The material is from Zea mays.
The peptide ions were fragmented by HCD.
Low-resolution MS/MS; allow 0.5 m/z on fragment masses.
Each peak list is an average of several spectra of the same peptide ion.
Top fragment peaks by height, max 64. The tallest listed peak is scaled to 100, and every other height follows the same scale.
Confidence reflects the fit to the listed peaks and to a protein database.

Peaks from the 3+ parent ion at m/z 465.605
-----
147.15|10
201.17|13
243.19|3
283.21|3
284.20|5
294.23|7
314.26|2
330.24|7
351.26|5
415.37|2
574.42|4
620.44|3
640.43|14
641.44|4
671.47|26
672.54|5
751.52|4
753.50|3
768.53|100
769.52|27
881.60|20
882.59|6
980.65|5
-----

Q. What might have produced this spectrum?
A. ALETVLPPRPSSK
Confidence: 99%

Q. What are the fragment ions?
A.
147.15: y1
574.42: y5
671.47: y6
768.53: y7
881.60: y8
980.65: y9
314.26: b3
415.37: b4
751.52: y7-NH3
672.54: y6 isotope
769.52: y7 isotope
882.59: y8 isotope

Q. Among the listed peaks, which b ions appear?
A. b3 and b4.

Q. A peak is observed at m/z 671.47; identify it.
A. The peak at m/z 671.47 belongs to y6, i.e. the last 6 residues (PRPSSK), charge 1+.